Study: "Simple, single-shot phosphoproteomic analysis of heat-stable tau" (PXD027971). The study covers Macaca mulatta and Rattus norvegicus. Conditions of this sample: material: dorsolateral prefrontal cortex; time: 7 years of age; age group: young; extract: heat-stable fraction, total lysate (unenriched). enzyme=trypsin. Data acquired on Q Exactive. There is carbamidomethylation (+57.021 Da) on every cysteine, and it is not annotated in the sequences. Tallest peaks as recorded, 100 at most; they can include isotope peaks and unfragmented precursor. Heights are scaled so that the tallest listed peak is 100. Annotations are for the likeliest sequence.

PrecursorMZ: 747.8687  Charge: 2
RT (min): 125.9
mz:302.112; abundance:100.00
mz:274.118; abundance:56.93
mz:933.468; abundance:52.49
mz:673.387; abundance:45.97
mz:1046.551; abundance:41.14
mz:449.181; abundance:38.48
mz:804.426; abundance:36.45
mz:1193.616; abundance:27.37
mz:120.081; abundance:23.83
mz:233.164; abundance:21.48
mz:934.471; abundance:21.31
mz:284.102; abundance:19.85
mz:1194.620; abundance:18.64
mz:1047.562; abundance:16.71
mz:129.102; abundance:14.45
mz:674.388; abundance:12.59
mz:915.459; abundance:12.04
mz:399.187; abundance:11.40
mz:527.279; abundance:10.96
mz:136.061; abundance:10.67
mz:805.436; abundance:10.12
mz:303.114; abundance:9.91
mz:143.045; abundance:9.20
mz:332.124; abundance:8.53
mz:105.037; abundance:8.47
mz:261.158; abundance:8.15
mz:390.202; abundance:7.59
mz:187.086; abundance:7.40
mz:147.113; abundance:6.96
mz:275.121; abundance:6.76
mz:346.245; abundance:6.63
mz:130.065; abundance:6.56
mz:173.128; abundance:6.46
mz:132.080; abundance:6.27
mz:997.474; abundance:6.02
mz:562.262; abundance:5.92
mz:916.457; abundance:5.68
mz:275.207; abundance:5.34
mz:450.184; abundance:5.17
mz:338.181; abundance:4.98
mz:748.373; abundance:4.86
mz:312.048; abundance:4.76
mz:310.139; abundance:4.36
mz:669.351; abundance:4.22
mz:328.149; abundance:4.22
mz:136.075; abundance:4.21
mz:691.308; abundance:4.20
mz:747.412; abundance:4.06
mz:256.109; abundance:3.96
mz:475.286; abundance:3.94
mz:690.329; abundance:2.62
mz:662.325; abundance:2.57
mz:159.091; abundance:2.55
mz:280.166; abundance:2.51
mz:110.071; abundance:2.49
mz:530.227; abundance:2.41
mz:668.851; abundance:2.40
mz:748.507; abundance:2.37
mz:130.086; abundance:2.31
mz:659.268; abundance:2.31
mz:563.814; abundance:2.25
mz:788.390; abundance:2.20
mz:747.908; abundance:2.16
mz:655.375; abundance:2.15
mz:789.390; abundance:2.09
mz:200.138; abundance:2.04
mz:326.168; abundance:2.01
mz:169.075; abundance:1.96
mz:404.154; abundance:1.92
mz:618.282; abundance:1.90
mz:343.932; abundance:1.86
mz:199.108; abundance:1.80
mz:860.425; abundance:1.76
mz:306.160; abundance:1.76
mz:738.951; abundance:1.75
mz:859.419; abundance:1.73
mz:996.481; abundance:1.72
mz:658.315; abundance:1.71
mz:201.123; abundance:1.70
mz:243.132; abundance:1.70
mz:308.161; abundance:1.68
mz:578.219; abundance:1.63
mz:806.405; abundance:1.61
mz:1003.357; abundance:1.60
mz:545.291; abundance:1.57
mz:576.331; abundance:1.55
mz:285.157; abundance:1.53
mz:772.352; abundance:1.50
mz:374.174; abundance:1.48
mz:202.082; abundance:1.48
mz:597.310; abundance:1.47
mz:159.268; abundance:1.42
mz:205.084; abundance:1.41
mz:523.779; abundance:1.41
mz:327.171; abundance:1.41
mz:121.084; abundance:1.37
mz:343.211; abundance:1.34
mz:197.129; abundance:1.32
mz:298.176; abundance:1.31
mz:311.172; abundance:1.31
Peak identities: 147.113 -> y1 | 275.207 -> y2 | 346.245 -> y3 | 475.286 -> y4 | 576.331 -> y5 | 673.387 -> y6 | 804.426 -> y7 | 933.468 -> y8 | 1046.551 -> y9 | 523.779 -> y9++ | 1193.616 -> y10 | 597.310 -> y10++ | 302.112 -> b2 | 449.181 -> b3 | 562.262 -> b4 | 691.308 -> b5 | 129.102 -> y1-H2O | 130.086 -> y1-NH3 | 655.375 -> y6-H2O | 915.459 -> y8-H2O | 284.102 -> b2-H2O | 274.118 -> a2 | 199.108 -> int PT | 200.138 -> int AK | 233.164 -> int FI-CO | 243.132 -> int IE | 261.158 -> int FI | 310.139 -> int PTE-H2O | 328.149 -> int PTE | 374.174 -> int IEM | 390.202 -> int FIE | 399.187 -> int PTEA | 527.279 -> int PTEAK | 120.081 -> imm. F | 159.091 -> imm. W | 121.084 -> imm. F isotope | 275.121 -> a2 isotope | 303.114 -> b2 isotope | 450.184 -> b3 isotope | 674.388 -> y6 isotope | 805.436 -> y7 isotope | 916.457 -> y8-H2O isotope | 934.471 -> y8 isotope | 1047.562 -> y9 isotope | 1194.620 -> y10 isotope
Call: DWFIEMPTEAKK
Estimated probability: 99%
Modified residues: none
Molecular formula: C69H103N15O20S
Error: +0.3 ppm
Share of listed intensity explained: 80%
Cleavages seen: 10 of 11
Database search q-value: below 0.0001
Observed mass: 1493.723 Da
Stretches of unproven order: D1-W2